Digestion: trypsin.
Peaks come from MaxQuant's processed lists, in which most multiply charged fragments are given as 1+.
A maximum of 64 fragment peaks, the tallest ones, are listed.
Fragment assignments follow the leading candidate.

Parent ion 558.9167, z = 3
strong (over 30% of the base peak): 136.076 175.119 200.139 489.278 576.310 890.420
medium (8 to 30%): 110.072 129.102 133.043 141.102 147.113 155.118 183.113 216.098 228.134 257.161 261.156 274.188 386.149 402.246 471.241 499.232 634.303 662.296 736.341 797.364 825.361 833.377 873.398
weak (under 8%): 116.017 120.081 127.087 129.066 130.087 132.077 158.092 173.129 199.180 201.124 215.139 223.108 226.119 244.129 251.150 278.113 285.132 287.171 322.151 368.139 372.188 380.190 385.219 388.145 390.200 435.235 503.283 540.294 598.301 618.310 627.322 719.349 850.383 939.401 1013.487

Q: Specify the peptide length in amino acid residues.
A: Residues: 13.

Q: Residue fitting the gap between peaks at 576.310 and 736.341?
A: The residue matching the gap of 160.031 is cysteine (C) with carbamidomethylation, residue mass 160.031.

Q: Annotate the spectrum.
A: 175.119 is y1, 274.188 is y2, 402.246 is y3, 489.278 is y4, 576.310 is y5, 736.341 is y6, 850.383 is y7, 386.149 is b3, 499.232 is b4, 662.296 is b5, 825.361 is b6, 939.401 is b7, 158.092 is y1-NH3, 257.161 is y2-NH3, 385.219 is y3-NH3, 322.151 is b3-CH4SO, 368.139 is b3-H2O, 435.235 is b4-CH4SO, 598.301 is b5-CH4SO, 471.241 is a4, 634.303 is a5, 797.364 is a6, 200.139 is internal QV-CO, 216.098 is internal SQ, 228.134 is internal QV, 251.150 is internal HL, 278.113 is internal YN, 110.072 is imm. H, 133.043 is imm. C(cam), 136.076 is imm. Y

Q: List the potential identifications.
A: M(ox)THLYYNC(cam)SSQVR, 99%

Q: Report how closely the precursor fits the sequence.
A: The mass error is -0.4 ppm, as the calculated m/z is 558.9169.